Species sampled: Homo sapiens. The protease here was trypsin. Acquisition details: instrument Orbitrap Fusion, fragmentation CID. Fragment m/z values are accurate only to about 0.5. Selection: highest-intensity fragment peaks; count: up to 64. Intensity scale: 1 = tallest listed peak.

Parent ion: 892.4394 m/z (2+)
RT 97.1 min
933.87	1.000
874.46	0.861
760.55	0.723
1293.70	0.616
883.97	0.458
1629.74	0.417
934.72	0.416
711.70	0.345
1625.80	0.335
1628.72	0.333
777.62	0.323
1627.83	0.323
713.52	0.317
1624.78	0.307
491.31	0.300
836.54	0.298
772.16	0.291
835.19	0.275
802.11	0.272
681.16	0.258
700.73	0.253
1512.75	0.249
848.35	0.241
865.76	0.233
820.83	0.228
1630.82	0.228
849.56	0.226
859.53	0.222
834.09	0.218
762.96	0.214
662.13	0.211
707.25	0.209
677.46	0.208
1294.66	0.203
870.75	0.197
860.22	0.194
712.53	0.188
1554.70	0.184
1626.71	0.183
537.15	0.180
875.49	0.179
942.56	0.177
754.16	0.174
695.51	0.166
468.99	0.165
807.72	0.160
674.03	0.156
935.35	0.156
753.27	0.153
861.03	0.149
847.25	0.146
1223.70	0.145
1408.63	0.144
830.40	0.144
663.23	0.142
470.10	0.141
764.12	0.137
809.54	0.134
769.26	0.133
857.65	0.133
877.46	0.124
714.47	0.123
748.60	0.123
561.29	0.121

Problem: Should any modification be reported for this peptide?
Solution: Reportable modification: yes; a TMTpro tag on the N-terminus and carbamidomethylation on C10.

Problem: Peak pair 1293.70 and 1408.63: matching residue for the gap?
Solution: The gap is 114.93, which matches aspartate (D), residue mass 115.03.

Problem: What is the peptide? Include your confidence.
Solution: (+304.21)-ADGENTAFLC(+57.02)EPR
Reliability: 95%

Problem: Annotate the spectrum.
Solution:
491.31	b2
561.29	y4
677.46	b4
874.46	b6-H2O
1223.70	b9
1293.70	y11
1294.66	y11 M+1
1408.63	y12
1512.75	b11